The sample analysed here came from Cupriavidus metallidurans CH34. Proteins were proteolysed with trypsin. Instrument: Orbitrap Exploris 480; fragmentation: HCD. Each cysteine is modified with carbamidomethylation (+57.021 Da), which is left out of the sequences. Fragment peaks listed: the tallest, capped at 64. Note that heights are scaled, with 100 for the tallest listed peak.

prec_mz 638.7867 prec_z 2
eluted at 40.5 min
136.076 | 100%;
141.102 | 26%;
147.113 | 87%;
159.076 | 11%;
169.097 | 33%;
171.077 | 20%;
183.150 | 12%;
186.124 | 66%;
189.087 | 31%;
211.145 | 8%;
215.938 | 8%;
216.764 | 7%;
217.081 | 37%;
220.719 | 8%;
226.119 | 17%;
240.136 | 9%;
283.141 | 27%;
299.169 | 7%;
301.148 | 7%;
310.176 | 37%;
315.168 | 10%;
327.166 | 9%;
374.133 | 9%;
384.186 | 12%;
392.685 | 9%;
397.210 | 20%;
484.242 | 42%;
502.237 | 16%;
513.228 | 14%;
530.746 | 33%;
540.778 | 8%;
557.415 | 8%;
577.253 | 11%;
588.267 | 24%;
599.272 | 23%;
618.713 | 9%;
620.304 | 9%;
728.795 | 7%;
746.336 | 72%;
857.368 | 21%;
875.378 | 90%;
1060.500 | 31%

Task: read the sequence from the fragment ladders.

The neutral mass of the precursor (m/z 638.7867, 2+) is 1275.559 Da.

For the y series, read from the C-terminus and start from water plus a proton (19.018):
y1 147.113: +128.095 = K
y2 310.176: +163.063 = Y
y3 397.210: +87.034 = S
y4 484.242: +87.032 = S
y5 599.272: +115.030 = D
y6 746.336: +147.064 = F
y7 875.378: +129.042 = E
y9 1060.500: +185.122 = a gap that may be G + K (this step gives no order)
Taking the last y ion from MH+ leaves 216.07 = a gap that may be D + T, or E + S (this step gives no order)

Partial sequence: {216.07}{185.122}EFDSSYK.

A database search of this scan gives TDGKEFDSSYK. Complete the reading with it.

TD weighs 216.075, for the gap of 216.07.
GK weighs 185.116, for the gap of 185.122.
The peptide's calculated mass is 1275.562 Da.

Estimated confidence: 99%
Peaks accounted for: imm. Y = 136.076 | y1+ = 147.113 | int. GK = 186.124 | a2+ = 189.087 | b2+ = 217.081 | y2+ = 310.176 | int. GKE = 315.168 | b4-H2O+ = 384.186 | y3+ = 397.210 | y4+ = 484.242 | y8++ = 502.237 | b5-H2O+ = 513.228 | y9++ = 530.746 | y10++ = 588.267 | y5+ = 599.272 | y6+ = 746.336 | y7-H2O+ = 857.368 | y7+ = 875.378 | y9+ = 1060.500